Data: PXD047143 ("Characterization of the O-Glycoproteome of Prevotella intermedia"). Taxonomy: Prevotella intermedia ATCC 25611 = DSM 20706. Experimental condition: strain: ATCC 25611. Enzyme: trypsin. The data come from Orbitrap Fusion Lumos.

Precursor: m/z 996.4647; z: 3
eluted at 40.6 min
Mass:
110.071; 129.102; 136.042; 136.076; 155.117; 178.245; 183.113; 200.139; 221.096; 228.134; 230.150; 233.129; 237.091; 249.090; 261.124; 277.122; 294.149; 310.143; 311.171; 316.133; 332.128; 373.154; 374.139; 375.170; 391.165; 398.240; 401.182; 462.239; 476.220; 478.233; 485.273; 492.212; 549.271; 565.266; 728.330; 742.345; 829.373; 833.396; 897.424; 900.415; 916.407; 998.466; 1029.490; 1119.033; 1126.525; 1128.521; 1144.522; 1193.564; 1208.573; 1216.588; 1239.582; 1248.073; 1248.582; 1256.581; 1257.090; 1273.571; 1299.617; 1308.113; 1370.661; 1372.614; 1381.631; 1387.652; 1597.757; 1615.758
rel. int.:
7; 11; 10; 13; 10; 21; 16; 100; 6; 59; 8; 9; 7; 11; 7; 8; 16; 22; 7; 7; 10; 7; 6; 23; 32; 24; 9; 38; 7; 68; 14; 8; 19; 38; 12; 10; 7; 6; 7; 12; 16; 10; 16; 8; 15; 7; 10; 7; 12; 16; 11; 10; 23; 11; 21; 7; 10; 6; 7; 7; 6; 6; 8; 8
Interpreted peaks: 310.143 y2, 478.233 y4, 565.266 y5, 728.330 y6, 829.373 y7, 916.407 y8, 1029.490 y9, 1144.522 y10, 1273.571 y11, 1615.758 y14, 1126.525 y20^2, 1256.581 y22^2, 228.134 b2, 375.170 b3, 476.220 b4, 1372.614 b12, 129.102 y1-H2O, 1597.757 y14-H2O, 1248.073 y22-NH3^2, 311.171 b3-CH4SO, 200.139 a2, 221.096 internal M(ox)T-CO, 233.129 internal PY-CO, 249.090 internal M(ox)T, 261.124 internal PY, 332.128 internal PAM(diox), 110.071 immonium H, 136.076 immonium Y, 1248.582 y22-NH3^2 iso1, 1257.090 y22^2 iso1
Hits:
#1 NLM(ox)TPYGTLNNHTQLEDLSTYSPAM(diox)K 90%
Mods: oxidation on M3 and dioxidation on M25 | Elemental formula: C127H199N33O46S2 | Theoretical neutral mass: 2986.3688 Da | Precursor mass error: +1.1 ppm | Cleavages seen: 14 of 25 | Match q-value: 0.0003 | Precursor neutral mass: 2986.372 Da | Residues the ladder does not order: N1-L2, P5-Y6, G7-H12, T13-L15, P23-A24, M25-K26